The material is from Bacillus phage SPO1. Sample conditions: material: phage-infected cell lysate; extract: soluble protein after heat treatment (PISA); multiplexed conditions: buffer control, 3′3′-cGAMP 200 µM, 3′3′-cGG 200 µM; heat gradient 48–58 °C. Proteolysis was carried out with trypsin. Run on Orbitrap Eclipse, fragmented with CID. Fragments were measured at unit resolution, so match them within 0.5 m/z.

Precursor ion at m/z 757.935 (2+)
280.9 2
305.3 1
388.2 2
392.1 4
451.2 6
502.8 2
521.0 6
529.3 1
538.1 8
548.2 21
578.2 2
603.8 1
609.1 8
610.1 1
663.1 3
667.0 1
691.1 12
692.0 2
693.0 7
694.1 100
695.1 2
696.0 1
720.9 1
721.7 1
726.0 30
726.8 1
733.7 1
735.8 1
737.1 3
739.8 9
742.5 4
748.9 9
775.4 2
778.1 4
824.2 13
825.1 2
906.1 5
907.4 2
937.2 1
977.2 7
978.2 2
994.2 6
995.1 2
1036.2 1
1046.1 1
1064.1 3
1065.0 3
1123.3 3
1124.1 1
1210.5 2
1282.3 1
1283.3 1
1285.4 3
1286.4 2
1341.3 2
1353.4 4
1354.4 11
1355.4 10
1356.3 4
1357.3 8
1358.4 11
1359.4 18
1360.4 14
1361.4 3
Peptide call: (+304.21)-SEGISQASK(+304.21)
Probability correct: 99%
Alternative assignments: none
Bond coverage: 8 of 8; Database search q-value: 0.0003
What each peak is:
m/z 451.2: y1
m/z 538.1: y2
m/z 609.1: y3
m/z 737.1: y4
m/z 824.2: y5
m/z 994.2: y7
m/z 1123.3: y8
m/z 392.1: b1
m/z 578.2: b3
m/z 691.1: b4
m/z 778.1: b5
m/z 906.1: b6
m/z 977.2: b7
m/z 1064.1: b8
m/z 663.1: a4
m/z 748.9: p-H2O²⁺
m/z 610.1: y3 iso1
m/z 692.0: b4 iso1
m/z 825.1: y5 iso1
m/z 978.2: b7 iso1
m/z 995.1: y7 iso1
m/z 1065.0: b8 iso1
m/z 1124.1: y8 iso1